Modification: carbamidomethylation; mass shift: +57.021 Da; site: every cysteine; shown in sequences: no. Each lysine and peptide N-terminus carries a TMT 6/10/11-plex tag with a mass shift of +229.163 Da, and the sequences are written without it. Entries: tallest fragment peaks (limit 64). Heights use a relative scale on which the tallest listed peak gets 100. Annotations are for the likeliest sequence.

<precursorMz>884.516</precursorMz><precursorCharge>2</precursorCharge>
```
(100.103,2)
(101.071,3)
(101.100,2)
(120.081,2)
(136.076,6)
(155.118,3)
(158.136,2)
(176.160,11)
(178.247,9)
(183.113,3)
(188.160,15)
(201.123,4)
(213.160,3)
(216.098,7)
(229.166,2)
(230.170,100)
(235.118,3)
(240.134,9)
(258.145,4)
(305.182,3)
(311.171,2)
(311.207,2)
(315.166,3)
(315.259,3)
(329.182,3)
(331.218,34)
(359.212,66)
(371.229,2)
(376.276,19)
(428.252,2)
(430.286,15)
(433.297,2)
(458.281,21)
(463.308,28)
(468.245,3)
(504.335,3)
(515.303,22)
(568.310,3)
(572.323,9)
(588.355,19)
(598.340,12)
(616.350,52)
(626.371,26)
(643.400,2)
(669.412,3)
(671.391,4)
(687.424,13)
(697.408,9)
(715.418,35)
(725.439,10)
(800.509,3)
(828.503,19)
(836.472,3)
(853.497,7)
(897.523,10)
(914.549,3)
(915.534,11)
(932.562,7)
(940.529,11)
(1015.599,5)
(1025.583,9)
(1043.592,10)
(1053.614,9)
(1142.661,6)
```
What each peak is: 376.276 is y1 | 463.308 is y2 | 626.371 is y3 | 725.439 is y4 | 853.497 is y5 | 940.529 is y6 | 1053.614 is y7 | 359.212 is b1 | 458.281 is b2 | 515.303 is b3 | 616.350 is b4 | 715.418 is b5 | 828.503 is b6 | 915.534 is b7 | 1043.592 is b8 | 1142.661 is b9 | 836.472 is y5-NH3 | 598.340 is b4-H2O | 697.408 is b5-H2O | 897.523 is b7-H2O | 1025.583 is b8-H2O | 331.218 is a1 | 430.286 is a2 | 588.355 is a4 | 687.424 is a5 | 800.509 is a6 | 1015.599 is a8 | 183.113 is internal TV-H2O | 201.123 is internal TV | 213.160 is internal VL | 216.098 is internal SQ | 240.134 is internal VGT-H2O | 258.145 is internal VGT | 311.171 is internal LSQ-H2O | 315.166 is internal SQV | 329.182 is internal LSQ | 371.229 is internal GTVL | 428.252 is internal VLSQ | 101.071 is imm. Q | 136.076 is imm. Y | 230.170 is whole tag
Suggested sequence: EVGTVLSQVYSK
Est. probability: 0.99
Runners-up: none found
Mods: only the fixed ones
Explained intensity: 87%
Backbone bonds with an ion: 11 of 11
Protein match: Apolipoprotein B-100 (APOB, P04114)
Position in protein: 4223-4234
Protein's organism: Homo sapiens
Precursor neutral mass: 1767.017 Da

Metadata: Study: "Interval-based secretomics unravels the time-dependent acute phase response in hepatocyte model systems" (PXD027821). The sample originates from Homo sapiens. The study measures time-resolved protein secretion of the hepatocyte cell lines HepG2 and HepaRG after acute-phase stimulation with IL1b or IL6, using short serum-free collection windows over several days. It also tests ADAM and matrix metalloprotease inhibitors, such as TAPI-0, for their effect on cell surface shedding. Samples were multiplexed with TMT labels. Proteolysis was carried out with trypsin. Source instrument: Q Exactive.